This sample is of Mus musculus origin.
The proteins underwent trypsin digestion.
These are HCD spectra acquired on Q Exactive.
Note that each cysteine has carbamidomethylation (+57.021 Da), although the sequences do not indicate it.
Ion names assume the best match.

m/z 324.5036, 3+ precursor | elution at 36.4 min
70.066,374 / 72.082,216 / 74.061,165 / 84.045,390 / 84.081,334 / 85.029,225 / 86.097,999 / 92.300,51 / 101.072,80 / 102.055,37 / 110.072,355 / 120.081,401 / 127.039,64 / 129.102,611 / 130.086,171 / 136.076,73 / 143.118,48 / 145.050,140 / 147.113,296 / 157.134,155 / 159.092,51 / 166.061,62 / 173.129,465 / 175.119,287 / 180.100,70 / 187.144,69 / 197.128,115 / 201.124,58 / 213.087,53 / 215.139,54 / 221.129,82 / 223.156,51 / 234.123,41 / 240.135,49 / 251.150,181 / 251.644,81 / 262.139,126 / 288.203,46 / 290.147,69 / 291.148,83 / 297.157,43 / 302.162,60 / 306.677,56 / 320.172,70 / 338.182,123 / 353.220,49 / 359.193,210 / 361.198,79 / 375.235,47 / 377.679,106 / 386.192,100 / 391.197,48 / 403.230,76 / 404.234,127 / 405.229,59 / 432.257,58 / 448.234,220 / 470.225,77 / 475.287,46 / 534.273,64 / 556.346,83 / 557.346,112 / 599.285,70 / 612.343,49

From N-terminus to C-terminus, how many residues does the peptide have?
Number of residues: 8.

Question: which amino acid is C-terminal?
K, lysine.

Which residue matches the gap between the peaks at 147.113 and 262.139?
The gap amounts to 115.026; the matching residue is aspartate (D) at residue mass 115.027.

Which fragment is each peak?
147.11: y1 +K, 74.06: y1^2+, 262.14: y2 +D, 359.19: y3 +P, 180.10: y3^2+, 386.19: y6^2+ +HFQ, 201.12: b2 +SL, 338.18: b3 +H, 129.10: y1-H2O, 130.09: y1-NH3, 470.23: y4-NH3, 377.68: y6-NH3^2+, 320.17: b3-H2O, 234.12: b4-H2O^2+, 173.13: a2, 213.09: internal-PD, 223.16: internal-LH-CO, 251.15: internal-LH, 70.07: immonium P, 84.05: immonium Q-NH3, 84.08: immonium K-NH3, 86.10: immonium L/I, 101.07: immonium Q, 110.07: immonium H, 120.08: immonium F

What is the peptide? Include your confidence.
SLHFQPDK
Estimated confidence: 99%

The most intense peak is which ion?
The ion immonium L/I accounts for m/z 86.097: the immonium ion of leucine or isoleucine.

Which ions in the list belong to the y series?
y1, y2, y3 and y6.

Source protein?
Scavenger receptor class B member 1 (Scarb1, Q61009), residues 118 to 125.